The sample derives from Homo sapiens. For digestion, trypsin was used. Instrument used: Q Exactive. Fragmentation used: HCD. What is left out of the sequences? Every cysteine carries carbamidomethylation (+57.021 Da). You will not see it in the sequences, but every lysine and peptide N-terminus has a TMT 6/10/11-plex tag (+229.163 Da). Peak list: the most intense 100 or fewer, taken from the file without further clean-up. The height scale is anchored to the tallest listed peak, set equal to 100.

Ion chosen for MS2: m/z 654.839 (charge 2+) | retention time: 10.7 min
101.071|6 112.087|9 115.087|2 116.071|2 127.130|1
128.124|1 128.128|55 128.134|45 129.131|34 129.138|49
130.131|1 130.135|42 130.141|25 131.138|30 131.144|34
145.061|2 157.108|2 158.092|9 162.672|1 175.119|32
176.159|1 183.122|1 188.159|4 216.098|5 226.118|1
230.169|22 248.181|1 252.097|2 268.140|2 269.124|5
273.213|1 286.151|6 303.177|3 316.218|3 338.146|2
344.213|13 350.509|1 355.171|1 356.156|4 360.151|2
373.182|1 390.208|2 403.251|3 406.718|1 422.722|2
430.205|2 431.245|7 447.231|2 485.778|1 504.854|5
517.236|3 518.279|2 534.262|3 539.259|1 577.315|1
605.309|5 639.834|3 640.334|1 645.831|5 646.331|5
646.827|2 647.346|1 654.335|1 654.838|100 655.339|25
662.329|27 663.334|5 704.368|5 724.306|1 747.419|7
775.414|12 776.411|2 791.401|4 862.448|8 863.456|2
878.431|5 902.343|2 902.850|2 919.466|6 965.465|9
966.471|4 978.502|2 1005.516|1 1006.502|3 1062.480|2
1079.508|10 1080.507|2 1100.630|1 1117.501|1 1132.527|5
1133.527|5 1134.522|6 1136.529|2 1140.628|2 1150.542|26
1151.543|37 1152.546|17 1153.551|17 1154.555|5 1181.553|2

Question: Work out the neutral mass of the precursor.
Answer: The expression (m/z − 1.00728) × 2 evaluates to 1307.663 Da.

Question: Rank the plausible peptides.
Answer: NSSSGISGSQR 0.99

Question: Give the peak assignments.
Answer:
m/z 175.119: y1
m/z 303.177: y2
m/z 390.208: y3
m/z 447.231: y4
m/z 534.262: y5
m/z 647.346: y6
m/z 704.368: y7
m/z 791.401: y8
m/z 878.431: y9
m/z 965.465: y10
m/z 344.213: b1
m/z 431.245: b2
m/z 518.279: b3
m/z 605.309: b4
m/z 662.329: b5
m/z 775.414: b6
m/z 862.448: b7
m/z 919.466: b8
m/z 1006.502: b9
m/z 157.108: y1-H2O
m/z 158.092: y1-NH3
m/z 286.151: y2-NH3
m/z 373.182: y3-NH3
m/z 430.205: y4-NH3
m/z 517.236: y5-NH3
m/z 316.218: a1
m/z 403.251: a2
m/z 577.315: a4
m/z 747.419: a6
m/z 978.502: a9
m/z 645.831: parent-H2O(2+)
m/z 654.838: parent(2+)
m/z 145.061: internal-SG
m/z 216.098: internal-SQ
m/z 360.151: internal-SGSQ
m/z 101.071: immonium Q
m/z 112.087: immonium R-NH3
m/z 230.169: whole tag
m/z 127.130: reporter ion
m/z 128.124: reporter ion
m/z 128.128: reporter ion
m/z 128.134: reporter ion
m/z 129.131: reporter ion
m/z 129.138: reporter ion
m/z 130.131: reporter ion
m/z 130.135: reporter ion
m/z 130.141: reporter ion
m/z 131.138: reporter ion
m/z 131.144: reporter ion
m/z 646.331: parent-H2O(2+) iso1
m/z 646.827: parent-H2O(2+) iso2
m/z 655.339: parent(2+) iso1
m/z 663.334: b5 iso1
m/z 776.411: b6 iso1
m/z 863.456: b7 iso1
m/z 966.471: y10 iso1

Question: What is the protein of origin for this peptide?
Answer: Serine protease HTRA2, mitochondrial (HTRA2, O43464), residues 349 to 359.

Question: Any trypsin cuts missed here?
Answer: None were missed.

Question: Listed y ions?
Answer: y1, y2, y3, y4, y5, y6, y7, y8, y9 and y10.

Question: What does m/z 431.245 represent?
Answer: That peak, m/z 431.245, is b2: the first 2 residues (NS), charge 1+.